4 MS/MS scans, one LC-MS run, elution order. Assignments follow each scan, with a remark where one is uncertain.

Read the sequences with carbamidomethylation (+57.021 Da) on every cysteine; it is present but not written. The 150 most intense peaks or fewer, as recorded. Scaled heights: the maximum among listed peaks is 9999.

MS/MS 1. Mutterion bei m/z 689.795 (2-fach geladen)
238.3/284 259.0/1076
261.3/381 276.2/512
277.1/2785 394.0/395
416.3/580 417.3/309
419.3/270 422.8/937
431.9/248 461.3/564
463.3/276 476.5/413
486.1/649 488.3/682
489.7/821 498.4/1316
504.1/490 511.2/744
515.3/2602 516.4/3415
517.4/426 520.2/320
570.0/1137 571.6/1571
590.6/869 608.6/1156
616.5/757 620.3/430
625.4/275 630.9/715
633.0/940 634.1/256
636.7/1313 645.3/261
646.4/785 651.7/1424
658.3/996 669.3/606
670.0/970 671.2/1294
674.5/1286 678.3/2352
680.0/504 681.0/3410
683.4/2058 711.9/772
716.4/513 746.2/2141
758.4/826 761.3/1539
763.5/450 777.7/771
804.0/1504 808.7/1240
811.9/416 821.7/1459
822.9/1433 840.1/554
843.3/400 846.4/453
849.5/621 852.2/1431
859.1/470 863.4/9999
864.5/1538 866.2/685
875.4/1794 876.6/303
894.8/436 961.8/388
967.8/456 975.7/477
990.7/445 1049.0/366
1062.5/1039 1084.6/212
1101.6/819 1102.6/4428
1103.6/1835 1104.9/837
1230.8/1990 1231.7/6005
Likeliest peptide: N[Deamidated]TEAVTEENIEE (50%)
Precursor neutral mass: 1377.575 Da
Interpreted peaks: {"863.4": "y7", "1231.7": "b11", "1102.6": "b10", "516.4": "b5", "681.0": "prec-H2O++", "277.1": "y2", "746.2": "b7", "1103.6": "b10 iso1", "875.4": "b8", "864.5": "y7 iso1", "498.4": "b5-H2O", "488.3": "a5", "504.1": "y4", "846.4": "y7-NH3", "517.4": "b5 iso1", "876.6": "b8 iso1", "1084.6": "b10-H2O"}

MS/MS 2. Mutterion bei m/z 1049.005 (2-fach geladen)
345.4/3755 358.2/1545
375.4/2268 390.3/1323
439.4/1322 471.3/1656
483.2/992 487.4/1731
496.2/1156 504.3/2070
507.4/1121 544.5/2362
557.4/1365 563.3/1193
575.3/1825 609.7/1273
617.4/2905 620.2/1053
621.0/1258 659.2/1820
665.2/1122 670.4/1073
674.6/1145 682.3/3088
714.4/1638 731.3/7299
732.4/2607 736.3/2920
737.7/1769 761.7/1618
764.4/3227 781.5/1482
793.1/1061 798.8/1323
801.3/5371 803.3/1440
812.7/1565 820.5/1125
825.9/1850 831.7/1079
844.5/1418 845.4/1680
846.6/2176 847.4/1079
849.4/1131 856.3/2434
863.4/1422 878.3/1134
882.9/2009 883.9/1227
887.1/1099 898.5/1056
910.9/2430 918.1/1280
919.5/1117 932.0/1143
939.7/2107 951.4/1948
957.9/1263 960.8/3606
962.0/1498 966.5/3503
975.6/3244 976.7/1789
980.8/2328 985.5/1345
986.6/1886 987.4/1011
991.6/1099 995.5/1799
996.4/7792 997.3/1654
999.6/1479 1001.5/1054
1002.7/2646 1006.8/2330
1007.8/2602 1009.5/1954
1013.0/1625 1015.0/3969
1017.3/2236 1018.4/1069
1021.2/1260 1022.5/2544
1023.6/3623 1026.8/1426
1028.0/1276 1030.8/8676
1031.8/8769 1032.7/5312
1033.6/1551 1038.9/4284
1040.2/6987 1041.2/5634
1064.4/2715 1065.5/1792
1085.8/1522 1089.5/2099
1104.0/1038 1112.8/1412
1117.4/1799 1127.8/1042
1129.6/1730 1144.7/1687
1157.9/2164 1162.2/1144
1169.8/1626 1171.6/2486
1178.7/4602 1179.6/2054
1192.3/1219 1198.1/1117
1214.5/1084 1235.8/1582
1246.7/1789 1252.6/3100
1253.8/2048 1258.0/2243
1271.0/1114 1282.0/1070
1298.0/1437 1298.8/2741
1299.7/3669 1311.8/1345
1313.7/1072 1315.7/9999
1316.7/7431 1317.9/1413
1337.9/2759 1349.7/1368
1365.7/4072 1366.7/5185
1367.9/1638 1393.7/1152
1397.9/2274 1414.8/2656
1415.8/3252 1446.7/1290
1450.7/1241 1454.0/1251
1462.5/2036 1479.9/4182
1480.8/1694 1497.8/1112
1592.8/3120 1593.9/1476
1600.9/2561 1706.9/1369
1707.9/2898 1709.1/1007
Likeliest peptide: FANYWVHNGYININNEK selected as M+1 (98%)
Molecular formula: C97H134N26O27; From protein: Cysteine--tRNA ligase (cysS, A0AAC9QVI0); Protein's organism: Eubacterium limosum; Precursor neutral mass: 2095.995 Da (M+1 peak)
Interpreted peaks: {"1315.7": "y11", "1316.7": "y11 iso1", "731.3": "y6", "801.3": "y13++", "1178.7": "y10", "1479.9": "b12", "1365.7": "b11", "764.4": "b6-NH3", "1592.8": "b13", "1252.6": "b10", "682.3": "b5", "617.4": "y5", "1064.4": "y9", "1414.8": "y12", "732.4": "y6 iso1", "1600.9": "y13", "939.7": "y15++", "1089.5": "b9", "504.3": "y4", "1179.6": "y10 iso1", "1253.8": "b10 iso1", "1065.5": "y9 iso1", "1480.8": "b12 iso1", "714.4": "y6-NH3", "781.5": "b6", "1593.9": "b13 iso1", "844.5": "y7", "1706.9": "b14", "390.3": "y3", "496.2": "b4"}

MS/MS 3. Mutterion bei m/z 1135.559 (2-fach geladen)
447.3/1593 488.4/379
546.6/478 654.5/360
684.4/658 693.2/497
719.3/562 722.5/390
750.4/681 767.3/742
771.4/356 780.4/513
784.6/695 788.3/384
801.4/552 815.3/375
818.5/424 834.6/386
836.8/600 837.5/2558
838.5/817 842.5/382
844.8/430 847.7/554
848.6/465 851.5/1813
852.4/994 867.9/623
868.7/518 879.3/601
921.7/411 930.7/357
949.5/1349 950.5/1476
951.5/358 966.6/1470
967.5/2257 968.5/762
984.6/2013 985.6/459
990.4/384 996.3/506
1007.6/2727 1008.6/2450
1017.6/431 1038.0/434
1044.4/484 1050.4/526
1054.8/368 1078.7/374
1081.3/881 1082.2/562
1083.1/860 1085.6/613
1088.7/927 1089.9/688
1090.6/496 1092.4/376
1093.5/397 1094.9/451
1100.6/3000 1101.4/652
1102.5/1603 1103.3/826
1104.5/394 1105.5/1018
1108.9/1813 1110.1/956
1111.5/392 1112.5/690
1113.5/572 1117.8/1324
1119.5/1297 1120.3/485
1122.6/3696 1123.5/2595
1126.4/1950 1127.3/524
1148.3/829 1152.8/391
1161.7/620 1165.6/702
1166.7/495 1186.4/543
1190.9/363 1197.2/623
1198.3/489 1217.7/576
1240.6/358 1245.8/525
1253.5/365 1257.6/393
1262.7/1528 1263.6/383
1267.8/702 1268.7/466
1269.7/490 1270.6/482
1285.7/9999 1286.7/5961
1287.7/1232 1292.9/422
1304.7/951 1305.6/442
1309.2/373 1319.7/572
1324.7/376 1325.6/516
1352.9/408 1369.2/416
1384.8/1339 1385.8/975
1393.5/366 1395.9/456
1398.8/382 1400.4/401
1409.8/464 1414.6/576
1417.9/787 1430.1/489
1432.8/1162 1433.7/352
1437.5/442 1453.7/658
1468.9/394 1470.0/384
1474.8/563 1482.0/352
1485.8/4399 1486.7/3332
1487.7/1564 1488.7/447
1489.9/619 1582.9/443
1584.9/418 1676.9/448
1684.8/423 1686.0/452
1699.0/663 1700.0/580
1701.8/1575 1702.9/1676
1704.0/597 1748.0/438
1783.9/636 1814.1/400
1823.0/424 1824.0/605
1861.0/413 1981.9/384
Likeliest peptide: LNDLDNVTVYN[Deamidated]GLGSFVSANR selected as M+1 (90%)
Molecular formula: C98H153N27O35; Precursor neutral mass: 2269.103 Da (M+1 peak)
Interpreted peaks: {"1285.7": "y12", "1286.7": "y12 iso1", "1485.8": "y14", "1122.6": "y11", "1486.7": "y14 iso1", "1007.6": "y10", "1123.5": "y11 iso1", "837.5": "y8", "967.5": "b9-NH3", "984.6": "b9", "1126.4": "prec-H2O++", "447.3": "y4", "1262.7": "b11", "950.5": "y9", "966.6": "b9-H2O", "1384.8": "y13", "1432.8": "b13", "1105.5": "y11-NH3", "1385.8": "y13 iso1", "838.5": "y8 iso1", "968.5": "b9-NH3 iso1", "767.3": "b7-NH3", "1699.0": "y16", "1489.9": "b14", "1700.0": "y16 iso1", "1414.6": "b13-H2O", "1319.7": "b12", "780.4": "y7", "985.6": "b9 iso1", "1823.0": "b17", "1584.9": "y15", "1263.6": "b11 iso1", "951.5": "y9 iso1", "1433.7": "b13 iso1"}

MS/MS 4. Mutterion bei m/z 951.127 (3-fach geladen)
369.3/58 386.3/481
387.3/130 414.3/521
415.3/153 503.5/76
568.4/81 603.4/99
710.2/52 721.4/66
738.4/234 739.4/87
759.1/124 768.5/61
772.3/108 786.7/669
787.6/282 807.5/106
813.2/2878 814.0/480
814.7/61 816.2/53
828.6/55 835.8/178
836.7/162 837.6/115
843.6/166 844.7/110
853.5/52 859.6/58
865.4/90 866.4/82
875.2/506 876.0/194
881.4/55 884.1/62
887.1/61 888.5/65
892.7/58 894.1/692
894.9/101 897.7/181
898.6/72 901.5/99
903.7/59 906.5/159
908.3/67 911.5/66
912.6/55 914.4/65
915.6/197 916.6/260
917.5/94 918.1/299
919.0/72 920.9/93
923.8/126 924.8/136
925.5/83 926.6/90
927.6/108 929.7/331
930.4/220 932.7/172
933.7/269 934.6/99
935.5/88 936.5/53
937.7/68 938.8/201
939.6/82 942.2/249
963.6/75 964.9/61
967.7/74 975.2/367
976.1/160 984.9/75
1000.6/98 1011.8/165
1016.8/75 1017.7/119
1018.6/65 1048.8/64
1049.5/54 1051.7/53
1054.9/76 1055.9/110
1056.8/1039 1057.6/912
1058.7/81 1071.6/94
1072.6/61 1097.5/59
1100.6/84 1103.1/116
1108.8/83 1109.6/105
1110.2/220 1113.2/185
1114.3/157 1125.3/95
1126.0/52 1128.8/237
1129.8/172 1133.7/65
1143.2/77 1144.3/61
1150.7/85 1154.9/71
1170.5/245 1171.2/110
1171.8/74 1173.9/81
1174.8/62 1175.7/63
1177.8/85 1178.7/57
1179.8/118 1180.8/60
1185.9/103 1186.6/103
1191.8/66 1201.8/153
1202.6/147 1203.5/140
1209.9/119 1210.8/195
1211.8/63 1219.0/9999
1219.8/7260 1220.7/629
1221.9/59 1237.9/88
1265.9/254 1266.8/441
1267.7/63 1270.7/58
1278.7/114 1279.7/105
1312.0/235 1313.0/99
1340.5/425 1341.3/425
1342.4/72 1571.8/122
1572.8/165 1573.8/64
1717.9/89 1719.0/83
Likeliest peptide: AVGWPNIYDYVPGMGEAWPKDEQVK selected as M+2 (85%)
Molecular formula: C132H189N31O38S; From protein: Vitamin B12 dependent methionine synthase, activation domain (B2M23_10420, A0AAC9QUI6); Protein's organism: Eubacterium limosum; Precursor neutral mass: 2850.359 Da (M+2 peak)
Interpreted peaks: {"1219.0": "y21++", "813.2": "y21+++", "1056.8": "y18++", "786.7": "y14++", "414.3": "b4", "386.3": "a4", "1340.5": "y23++", "975.2": "y17++", "1170.5": "y20++", "1312.0": "y22++", "738.4": "b7", "415.3": "b4 iso1", "739.4": "b7 iso1"}

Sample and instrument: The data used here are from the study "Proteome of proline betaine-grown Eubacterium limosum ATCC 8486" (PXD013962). Organism: Eubacterium limosum. The study asks which enzymes let the human gut acetogen Eubacterium limosum demethylate proline betaine to N-methyl proline. Cells grown on defined medium with proline betaine were profiled by proteomics, and the proteomes were compared with lactate-grown cells to find the proline betaine:tetrahydrofolate methyltransferase system. Recorded for this sample: strain: ATCC 8486; material: cells; medium: defined medium with 50 mM proline betaine; treatment: growth substrate proline betaine. The proteins underwent trypsin digestion. Analysis was carried out on Orbitrap Fusion. Low-resolution MS/MS; allow 0.5 m/z on fragment masses.